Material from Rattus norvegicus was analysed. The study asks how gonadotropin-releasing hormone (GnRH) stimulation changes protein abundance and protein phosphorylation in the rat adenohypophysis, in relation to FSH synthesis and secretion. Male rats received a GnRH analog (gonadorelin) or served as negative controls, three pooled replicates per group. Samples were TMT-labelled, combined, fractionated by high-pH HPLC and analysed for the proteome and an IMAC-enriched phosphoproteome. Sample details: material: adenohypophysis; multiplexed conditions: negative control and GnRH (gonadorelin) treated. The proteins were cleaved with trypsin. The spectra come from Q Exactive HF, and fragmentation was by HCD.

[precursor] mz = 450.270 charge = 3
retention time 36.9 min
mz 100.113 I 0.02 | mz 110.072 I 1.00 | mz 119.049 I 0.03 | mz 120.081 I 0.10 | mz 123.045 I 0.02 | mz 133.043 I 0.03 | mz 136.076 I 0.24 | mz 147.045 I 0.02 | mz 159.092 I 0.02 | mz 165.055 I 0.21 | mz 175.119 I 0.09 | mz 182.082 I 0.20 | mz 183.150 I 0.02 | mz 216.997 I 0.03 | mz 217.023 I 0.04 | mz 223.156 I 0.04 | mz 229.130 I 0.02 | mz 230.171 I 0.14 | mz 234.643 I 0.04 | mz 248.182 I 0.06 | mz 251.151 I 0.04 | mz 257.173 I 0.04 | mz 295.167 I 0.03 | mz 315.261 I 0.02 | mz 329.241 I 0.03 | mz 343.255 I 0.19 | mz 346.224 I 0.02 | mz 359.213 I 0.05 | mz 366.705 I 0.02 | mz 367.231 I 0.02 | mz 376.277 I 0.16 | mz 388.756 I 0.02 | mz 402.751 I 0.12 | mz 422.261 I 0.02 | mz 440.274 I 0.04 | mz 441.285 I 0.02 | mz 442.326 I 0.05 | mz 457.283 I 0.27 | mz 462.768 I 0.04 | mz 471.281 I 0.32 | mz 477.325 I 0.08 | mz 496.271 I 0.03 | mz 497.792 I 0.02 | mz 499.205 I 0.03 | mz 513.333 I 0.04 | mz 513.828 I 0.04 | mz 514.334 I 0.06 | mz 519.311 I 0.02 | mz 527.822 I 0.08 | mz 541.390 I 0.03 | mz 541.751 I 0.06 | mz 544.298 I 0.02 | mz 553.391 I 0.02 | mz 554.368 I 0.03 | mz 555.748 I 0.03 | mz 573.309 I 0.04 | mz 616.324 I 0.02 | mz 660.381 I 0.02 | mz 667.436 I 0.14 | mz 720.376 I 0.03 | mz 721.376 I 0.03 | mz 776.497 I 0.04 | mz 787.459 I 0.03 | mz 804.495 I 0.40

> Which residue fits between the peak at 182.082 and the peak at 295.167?
The interval measures 113.085 and matches leucine or isoleucine (L/I), residue mass 113.084.

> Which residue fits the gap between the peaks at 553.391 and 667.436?
Subtraction gives 114.045, which matches the residue mass of asparagine (N) (114.043).

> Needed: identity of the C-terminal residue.
The residue is tyrosine (Y).

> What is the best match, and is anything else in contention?
[TMT6plex]-LPINHHIIY
Certainty: almost certain

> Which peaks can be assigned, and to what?
Imm-H 110.072, Imm-Y 136.076, y1 182.082, internal HI-CO 223.156, whole tag 230.171, internal HI 251.151, y2 295.167, a1 315.261, b1 343.255, b5 2+ 402.751, b6-NH3 2+ 462.768, b6 2+ 471.281, b7-NH3 2+ 519.311, b7 2+ 527.822, b3 553.391, b4 667.436, a5 776.497, b5 804.495

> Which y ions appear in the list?
y1 and y2.

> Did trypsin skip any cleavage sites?
No, none.